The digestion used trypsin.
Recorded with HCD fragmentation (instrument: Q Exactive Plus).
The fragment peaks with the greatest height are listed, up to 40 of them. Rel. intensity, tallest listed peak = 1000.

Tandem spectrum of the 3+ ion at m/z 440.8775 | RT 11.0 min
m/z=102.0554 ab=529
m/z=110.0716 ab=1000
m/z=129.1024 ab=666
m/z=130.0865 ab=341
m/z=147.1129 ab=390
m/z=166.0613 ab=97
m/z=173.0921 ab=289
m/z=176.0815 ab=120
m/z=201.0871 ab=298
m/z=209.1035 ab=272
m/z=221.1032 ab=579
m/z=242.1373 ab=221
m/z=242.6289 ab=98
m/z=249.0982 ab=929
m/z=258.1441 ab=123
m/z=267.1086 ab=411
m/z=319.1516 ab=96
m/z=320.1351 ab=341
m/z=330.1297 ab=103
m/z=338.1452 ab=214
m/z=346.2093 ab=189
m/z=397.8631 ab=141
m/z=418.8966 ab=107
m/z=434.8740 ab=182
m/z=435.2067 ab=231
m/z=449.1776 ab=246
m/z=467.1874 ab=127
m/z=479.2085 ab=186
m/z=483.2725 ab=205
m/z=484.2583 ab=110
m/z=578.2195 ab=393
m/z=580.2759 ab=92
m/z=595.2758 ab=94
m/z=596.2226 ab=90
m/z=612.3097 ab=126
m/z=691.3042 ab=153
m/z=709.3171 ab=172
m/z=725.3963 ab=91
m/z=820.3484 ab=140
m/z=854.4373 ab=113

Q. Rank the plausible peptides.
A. Q[Deamidated]HAEELEHAQK
How sure: almost certain

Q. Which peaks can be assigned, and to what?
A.
  102.06 a1
  110.07 immonium H
  129.10 y1-H2O
  130.09 y1-NH3
  147.11 y1
  173.09 AE-CO internal
  201.09 AE internal
  209.10 HA internal
  242.14 y4++
  249.10 b2-H2O
  258.14 y2-NH3
  267.11 b2
  320.14 b3-H2O
  330.13 AEE internal
  338.15 b3
  346.21 y3
  397.86 y10+++
  434.87 parent-H2O+++
  435.21 parent-NH3+++
  449.18 b4-H2O
  467.19 b4
  479.21 b8-H2O++
  483.27 y4
  578.22 b5-H2O
  595.28 y5-NH3
  596.22 b5
  612.31 y5
  691.30 b6-H2O
  709.32 b6
  725.40 y6
  820.35 b7-H2O
  854.44 y7